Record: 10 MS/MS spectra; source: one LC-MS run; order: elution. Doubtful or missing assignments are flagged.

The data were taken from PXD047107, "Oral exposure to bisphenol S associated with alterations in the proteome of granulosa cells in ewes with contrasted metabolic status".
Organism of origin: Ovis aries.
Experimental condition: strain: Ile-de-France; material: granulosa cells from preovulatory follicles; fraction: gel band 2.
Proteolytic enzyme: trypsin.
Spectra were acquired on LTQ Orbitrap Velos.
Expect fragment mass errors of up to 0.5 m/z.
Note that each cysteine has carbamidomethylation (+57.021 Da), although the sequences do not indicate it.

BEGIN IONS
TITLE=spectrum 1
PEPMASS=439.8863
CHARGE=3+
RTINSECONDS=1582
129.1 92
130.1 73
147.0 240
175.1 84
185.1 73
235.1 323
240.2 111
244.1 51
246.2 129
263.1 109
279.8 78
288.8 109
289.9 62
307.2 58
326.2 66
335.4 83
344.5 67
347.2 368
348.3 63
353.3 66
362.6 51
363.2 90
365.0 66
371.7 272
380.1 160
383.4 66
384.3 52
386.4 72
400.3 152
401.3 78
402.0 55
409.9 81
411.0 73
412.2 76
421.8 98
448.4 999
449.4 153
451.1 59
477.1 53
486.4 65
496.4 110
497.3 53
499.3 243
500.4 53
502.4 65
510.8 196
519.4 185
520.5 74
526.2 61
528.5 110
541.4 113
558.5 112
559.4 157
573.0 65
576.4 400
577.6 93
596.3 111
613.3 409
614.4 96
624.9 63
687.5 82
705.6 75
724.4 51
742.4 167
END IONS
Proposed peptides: {"DFHVNEQTTVK": "99%"}
Error: +0.8 ppm | Matched intensity: 61%
Fragment assignments:
- y1, 147.0
- a2, 235.1
- y2, 246.2
- b2, 263.1
- y5++, 288.8
- b5++, 307.2
- y3, 347.2
- y6++, 353.3
- b6++, 371.7
- b3, 400.3
- y4, 448.4
- y4 isotope, 449.4
- b8++, 486.4
- b4, 499.3
- b4 isotope, 500.4
- y9++, 528.5
- y5-NH3, 559.4
- y5, 576.4
- y5 isotope, 577.6
- b5-NH3, 596.3
- b5, 613.3
- b5 isotope, 614.4
- y6-H2O, 687.5
- y6, 705.6
- b6, 742.4

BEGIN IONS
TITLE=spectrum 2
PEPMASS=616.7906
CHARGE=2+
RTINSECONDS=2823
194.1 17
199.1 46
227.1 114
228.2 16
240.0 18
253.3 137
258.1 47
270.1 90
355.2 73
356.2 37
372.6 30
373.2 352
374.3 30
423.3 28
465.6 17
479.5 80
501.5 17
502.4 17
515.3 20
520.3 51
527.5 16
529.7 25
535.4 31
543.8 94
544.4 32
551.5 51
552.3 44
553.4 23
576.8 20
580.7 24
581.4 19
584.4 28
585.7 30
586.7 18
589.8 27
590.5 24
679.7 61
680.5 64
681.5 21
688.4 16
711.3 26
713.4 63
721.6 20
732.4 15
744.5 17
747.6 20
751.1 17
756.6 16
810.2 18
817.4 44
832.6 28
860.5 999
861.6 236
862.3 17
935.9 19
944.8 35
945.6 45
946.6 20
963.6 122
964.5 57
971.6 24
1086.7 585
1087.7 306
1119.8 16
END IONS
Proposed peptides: unassigned

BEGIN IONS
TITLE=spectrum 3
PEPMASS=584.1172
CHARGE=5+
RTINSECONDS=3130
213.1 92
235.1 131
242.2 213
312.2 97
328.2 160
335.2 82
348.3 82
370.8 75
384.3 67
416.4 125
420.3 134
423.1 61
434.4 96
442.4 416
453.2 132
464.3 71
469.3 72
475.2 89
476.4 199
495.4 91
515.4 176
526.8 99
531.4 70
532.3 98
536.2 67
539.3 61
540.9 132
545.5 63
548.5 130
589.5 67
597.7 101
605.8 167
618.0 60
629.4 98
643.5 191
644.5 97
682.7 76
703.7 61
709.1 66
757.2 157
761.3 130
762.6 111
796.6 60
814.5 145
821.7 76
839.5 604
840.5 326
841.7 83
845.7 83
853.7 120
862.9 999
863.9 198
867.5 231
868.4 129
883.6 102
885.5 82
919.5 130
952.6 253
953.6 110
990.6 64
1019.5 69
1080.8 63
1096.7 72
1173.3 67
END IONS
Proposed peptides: {"IKPHLM[Oxidation]SQELPDDWDKQPVKVLVGK": "98%"}
Error: -2.8 ppm | Matched intensity: 40%
Fragment assignments:
- b2, 242.2
- y4, 416.4
- b4 or b8++, 476.4
- y5, 515.4
- b9++, 540.9
- y10++, 548.5
- b5, 589.5
- y6, 643.5
- y6 isotope, 644.5
- b13++, 761.3
- y8, 839.5
- y8 isotope, 840.5
- y15++, 862.9
- y16++, 919.5

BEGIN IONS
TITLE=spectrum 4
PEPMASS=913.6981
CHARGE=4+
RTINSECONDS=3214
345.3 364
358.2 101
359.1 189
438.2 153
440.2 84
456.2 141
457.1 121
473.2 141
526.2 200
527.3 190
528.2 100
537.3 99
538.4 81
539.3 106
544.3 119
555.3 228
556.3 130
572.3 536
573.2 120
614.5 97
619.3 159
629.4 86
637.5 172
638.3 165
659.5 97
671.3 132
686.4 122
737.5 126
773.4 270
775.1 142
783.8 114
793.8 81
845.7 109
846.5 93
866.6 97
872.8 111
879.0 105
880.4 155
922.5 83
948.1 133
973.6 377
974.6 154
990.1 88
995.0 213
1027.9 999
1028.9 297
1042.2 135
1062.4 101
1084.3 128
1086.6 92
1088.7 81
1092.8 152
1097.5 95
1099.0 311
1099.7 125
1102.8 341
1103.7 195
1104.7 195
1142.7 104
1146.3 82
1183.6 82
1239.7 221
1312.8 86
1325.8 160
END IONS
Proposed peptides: {"DNENVVNEYSSHLEKHQLYIHETVNSNIPTK": "90%"}
Error: +0.9 ppm | Matched intensity: 46%
Fragment assignments:
- y3, 345.3
- b3, 359.1
- b4-NH3, 456.2
- b4, 473.2
- a5, 544.3
- y5-NH3 or b5-NH3, 555.3
- b5 or y5, 572.3
- y6, 659.5
- b6, 671.3
- y7, 773.4
- y15++, 879.0
- y9, 973.6
- y9 isotope, 974.6
- y26+++ or b26+++, 1027.9
- y28+++, 1099.0
- y10, 1102.8
- y10 isotope, 1103.7
- y11, 1239.7

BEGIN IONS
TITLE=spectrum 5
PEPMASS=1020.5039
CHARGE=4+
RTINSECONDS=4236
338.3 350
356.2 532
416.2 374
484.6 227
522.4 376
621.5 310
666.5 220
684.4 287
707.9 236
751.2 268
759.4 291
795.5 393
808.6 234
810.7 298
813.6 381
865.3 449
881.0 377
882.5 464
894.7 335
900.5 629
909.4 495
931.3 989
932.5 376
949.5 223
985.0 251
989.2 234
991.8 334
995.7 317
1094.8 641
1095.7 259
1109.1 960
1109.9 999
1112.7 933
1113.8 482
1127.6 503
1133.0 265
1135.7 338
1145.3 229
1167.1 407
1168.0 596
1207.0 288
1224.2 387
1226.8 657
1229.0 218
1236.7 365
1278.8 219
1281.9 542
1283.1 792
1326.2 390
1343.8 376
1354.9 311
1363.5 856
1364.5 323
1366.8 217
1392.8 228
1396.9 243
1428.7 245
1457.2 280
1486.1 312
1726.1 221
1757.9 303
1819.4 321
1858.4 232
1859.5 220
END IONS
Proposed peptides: {"FAHTNIESLVNKYDDDGEGITLFRPSHLTNKFEDR": "90%"}
Error: +1.1 ppm | Matched intensity: 44%
Fragment assignments:
- b3-H2O, 338.3
- b3, 356.2
- b6-H2O, 666.5
- b6, 684.4
- b13++, 759.4
- b7-H2O, 795.5
- y6, 808.6
- y21-H2O+++, 810.7
- b7, 813.6
- b8, 900.5
- y7, 909.4
- y15++, 931.3
- y19++, 1109.1
- b10, 1112.7
- b10 isotope, 1113.8
- y29+++, 1133.0
- y20++, 1167.1
- y21++, 1224.2
- b11, 1226.8
- y22++, 1281.9
- y11, 1343.8
- b12, 1354.9
- y23++, 1363.5

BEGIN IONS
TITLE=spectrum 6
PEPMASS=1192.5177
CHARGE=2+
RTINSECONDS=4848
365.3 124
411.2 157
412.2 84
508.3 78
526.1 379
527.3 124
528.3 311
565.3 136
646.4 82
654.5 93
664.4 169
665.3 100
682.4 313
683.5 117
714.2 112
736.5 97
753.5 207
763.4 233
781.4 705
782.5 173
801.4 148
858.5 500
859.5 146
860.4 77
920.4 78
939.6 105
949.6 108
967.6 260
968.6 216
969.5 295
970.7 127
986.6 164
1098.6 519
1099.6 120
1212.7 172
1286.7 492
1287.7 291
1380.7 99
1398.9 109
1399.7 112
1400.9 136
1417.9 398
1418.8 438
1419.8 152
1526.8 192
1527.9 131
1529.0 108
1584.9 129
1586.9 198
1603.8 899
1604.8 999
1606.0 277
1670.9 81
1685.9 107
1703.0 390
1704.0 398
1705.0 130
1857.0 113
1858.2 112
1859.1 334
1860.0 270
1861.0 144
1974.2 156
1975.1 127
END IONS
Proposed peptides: {"HGTDDGVVWMNWQGSWYSMK": "99%"}
Error: +2.4 ppm | Matched intensity: 85%
Fragment assignments:
- y3, 365.3
- b4, 411.2
- b5-H2O, 508.3
- b5, 526.1
- b5 isotope, 527.3
- y4, 528.3
- b6-H2O, 565.3
- a7, 654.5
- b7-H2O, 664.4
- b7, 682.4
- b7 isotope, 683.5
- a8, 753.5
- b8-H2O, 763.4
- b8, 781.4
- b8 isotope, 782.5
- y6, 801.4
- y7, 858.5
- y7 isotope, 859.5
- a9, 939.6
- b9-H2O, 949.6
- b9, 967.6
- y8-NH3, 969.5
- y8-NH3 isotope, 970.7
- y8, 986.6
- b10, 1098.6
- b10 isotope, 1099.6
- b11, 1212.7
- y10, 1286.7
- y10 isotope, 1287.7
- b12-H2O, 1380.7
- b12, 1398.9
- y11-H2O, 1399.7
- y11, 1417.9
- y11 isotope, 1418.8
- b13, 1526.8
- b13 isotope, 1527.9
- y12, 1603.8
- y12 isotope, 1604.8
- b15, 1670.9
- y13-NH3, 1685.9
- y13, 1703.0
- y13 isotope, 1704.0
- b16, 1857.0
- b16 isotope, 1858.2
- y15, 1859.1
- y15 isotope, 1860.0
- y16, 1974.2
- y16 isotope, 1975.1

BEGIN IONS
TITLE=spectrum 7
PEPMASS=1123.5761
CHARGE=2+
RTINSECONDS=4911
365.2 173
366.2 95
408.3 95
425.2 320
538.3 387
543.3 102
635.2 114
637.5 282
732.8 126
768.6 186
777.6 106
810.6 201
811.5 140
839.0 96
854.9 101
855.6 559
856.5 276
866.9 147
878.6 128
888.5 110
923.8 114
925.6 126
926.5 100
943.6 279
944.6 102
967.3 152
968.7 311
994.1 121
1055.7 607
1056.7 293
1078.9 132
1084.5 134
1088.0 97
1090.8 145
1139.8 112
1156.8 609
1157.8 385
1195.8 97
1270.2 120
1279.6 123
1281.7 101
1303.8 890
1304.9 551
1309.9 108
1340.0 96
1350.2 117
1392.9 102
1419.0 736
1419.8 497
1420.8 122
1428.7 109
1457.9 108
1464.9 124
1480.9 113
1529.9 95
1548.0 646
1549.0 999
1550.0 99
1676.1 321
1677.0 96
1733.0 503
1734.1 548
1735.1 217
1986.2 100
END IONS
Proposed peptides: {"ELASLGKEDFTSLSMVLYSR": "99%"}
Error: +3.4 ppm | Matched intensity: 68%
Fragment assignments:
- y3-NH3, 408.3
- y3, 425.2
- y4, 538.3
- y5, 637.5
- y6, 768.6
- b8-H2O, 810.6
- y7, 855.6
- y7 isotope, 856.5
- y16++, 923.8
- b9-H2O, 925.6
- b9, 943.6
- b9 isotope, 944.6
- y17++, 967.3
- y8, 968.7
- y9, 1055.7
- y9 isotope, 1056.7
- b10, 1090.8
- y10, 1156.8
- y10 isotope, 1157.8
- y11, 1303.8
- y11 isotope, 1304.9
- y12, 1419.0
- y12 isotope, 1419.8
- y13-H2O, 1529.9
- y13, 1548.0
- y14, 1676.1
- y14 isotope, 1677.0
- y15, 1733.0
- y15 isotope, 1734.1
- y18-H2O, 1986.2

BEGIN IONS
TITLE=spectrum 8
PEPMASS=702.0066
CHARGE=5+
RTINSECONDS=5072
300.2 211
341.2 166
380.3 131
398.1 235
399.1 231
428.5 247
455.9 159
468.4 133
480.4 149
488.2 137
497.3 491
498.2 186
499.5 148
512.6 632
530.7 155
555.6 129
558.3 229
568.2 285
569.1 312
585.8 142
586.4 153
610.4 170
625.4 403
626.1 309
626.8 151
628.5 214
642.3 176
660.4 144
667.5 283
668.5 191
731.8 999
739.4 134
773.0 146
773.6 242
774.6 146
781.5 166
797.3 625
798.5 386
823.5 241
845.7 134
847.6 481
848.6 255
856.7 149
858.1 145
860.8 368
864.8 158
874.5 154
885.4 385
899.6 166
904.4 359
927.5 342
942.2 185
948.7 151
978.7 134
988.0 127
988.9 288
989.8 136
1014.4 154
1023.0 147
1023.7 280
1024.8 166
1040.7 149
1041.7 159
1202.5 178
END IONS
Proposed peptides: {"VAEGTQVLELPFKGDDITMVLILPKLEKPLAK": "90%"}
Error: +2.4 ppm | Matched intensity: 33%
Fragment assignments:
- b3, 300.2
- y9++, 512.6
- a6, 558.3
- y10++, 569.1
- b6, 586.4
- y11++, 625.4
- y7-NH3 or b8-NH3, 781.5
- y14++, 797.3
- y15++, 847.6
- y23+++, 860.8
- y16++, 904.4
- b9, 927.5
- b19++, 1023.0
- y9, 1023.7
- y9 isotope, 1024.8
- b10, 1040.7

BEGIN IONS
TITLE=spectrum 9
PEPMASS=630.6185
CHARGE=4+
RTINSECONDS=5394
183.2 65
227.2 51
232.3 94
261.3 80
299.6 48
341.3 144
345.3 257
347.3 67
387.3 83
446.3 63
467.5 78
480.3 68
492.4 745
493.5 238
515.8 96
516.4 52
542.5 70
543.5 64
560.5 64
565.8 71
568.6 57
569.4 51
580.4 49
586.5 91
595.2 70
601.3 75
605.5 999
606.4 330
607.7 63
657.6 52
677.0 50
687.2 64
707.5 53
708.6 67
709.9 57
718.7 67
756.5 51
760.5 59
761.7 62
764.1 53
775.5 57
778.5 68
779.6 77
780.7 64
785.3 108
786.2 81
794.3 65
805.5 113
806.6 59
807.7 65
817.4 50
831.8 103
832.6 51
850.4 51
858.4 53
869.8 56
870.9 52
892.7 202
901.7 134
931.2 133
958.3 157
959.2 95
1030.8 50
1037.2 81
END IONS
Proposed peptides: {"FNRPFLIAAVLKDTQSIIFLGR": "99%"}
Error: +1.0 ppm | Matched intensity: 51%
Fragment assignments:
- y2, 232.3
- y3, 345.3
- b8++, 480.3
- y4, 492.4
- y4 isotope, 493.5
- y5, 605.5
- y5 isotope, 606.4
- b6, 775.5
- b14-H2O++, 785.3
- y7, 805.5
- y7 isotope, 806.6
- b16-H2O++, 892.7
- b16++, 901.7
- b17++, 958.3

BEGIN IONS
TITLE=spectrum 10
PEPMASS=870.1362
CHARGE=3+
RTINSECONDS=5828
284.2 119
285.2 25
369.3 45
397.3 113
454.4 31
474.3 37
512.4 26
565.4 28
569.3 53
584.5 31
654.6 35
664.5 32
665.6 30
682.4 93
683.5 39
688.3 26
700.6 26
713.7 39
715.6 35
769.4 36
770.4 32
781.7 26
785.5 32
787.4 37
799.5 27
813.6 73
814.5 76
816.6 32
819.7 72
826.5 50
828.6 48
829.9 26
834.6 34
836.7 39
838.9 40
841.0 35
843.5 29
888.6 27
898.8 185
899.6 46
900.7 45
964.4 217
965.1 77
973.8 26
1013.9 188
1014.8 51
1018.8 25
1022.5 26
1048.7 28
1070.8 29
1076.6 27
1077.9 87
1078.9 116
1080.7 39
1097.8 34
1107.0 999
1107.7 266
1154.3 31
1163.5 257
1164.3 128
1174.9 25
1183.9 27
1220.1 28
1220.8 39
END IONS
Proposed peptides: {"GLLIGEVMSAVLSEEGIDSLTHLPK": "99%"}
Error: +1.5 ppm | Matched intensity: 51%
Fragment assignments:
- b3, 284.2
- b4, 397.3
- b5, 454.4
- b7-H2O, 664.5
- b7, 682.4
- b7 isotope, 683.5
- y17++ or b18-H2O++, 898.8
- y18++, 964.4
- y19++, 1013.9
- y20++, 1077.9
- y10, 1080.7
- y21++, 1107.0
- y22++, 1163.5